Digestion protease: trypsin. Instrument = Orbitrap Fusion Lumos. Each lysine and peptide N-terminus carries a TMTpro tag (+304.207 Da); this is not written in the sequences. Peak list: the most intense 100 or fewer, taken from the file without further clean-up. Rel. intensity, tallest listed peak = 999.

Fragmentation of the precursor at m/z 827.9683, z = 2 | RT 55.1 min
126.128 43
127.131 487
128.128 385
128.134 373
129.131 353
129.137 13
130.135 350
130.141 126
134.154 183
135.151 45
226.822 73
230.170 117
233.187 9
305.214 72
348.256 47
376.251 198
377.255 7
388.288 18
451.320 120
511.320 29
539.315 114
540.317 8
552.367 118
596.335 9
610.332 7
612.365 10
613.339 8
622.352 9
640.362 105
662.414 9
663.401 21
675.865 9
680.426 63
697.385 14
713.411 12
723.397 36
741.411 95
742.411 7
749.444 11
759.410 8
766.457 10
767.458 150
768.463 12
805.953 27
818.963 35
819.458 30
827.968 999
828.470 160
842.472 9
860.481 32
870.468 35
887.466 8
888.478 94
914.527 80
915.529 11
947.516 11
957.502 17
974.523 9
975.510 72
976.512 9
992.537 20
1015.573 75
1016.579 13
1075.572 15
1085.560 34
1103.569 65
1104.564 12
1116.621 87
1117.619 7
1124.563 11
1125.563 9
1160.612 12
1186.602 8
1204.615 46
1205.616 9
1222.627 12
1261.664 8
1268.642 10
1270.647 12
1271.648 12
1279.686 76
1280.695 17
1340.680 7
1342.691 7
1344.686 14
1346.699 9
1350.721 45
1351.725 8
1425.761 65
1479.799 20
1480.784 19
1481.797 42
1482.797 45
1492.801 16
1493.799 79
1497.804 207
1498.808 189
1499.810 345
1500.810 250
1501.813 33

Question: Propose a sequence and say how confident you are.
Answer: AYTTFSQTK, probability 0.99

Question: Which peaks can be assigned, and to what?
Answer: precursor^2 at 827.968; reporter ion at 127.131; reporter ion at 128.128; reporter ion at 128.134; reporter ion at 129.131; reporter ion at 130.135; b_1 at 376.251; reporter ion at 134.154; precursor^2 iso1 at 828.470; y_4 at 767.458; reporter ion at 130.141; y_1 at 451.320; y_2 at 552.367; b_2 at 539.315; b_3 at 640.362; b_4 at 741.411; b_5 at 888.478; y_7 at 1116.621; y_5 at 914.527; y_8 at 1279.686; y_6 at 1015.573; tag ion at 305.214; b_6 at 975.510; b_7 at 1103.569; y_3 at 680.426; a_1 at 348.256; b_8 at 1204.615; reporter ion at 135.151; reporter ion at 126.128; b_4-H2O at 723.397; b_5-H2O at 870.468; precursor-H2O^2 at 818.963; b_7-H2O at 1085.560; a_5 at 860.481; precursor-H2O^2 iso1 at 819.458; a_2 at 511.320; y_3-NH3 at 663.401; b_6-H2O at 957.502; y_8 iso1 at 1280.695; a_7 at 1075.572; y_6 iso1 at 1016.579; reporter ion at 129.137; y_4 iso1 at 768.463; b_7 iso1 at 1104.564; a_4 at 713.411; y_4-H2O at 749.444; a_6 at 947.516; y_5 iso1 at 915.529; a_3 at 612.365; b_8 iso1 at 1205.616; b_3-H2O at 622.352; b_6 iso1 at 976.512; y_3-H2O at 662.414; b_2 iso1 at 540.317; b_8-H2O at 1186.602; y_8-H2O at 1261.664; b_4 iso1 at 742.411; y_7 iso1 at 1117.619; b_1 iso1 at 377.255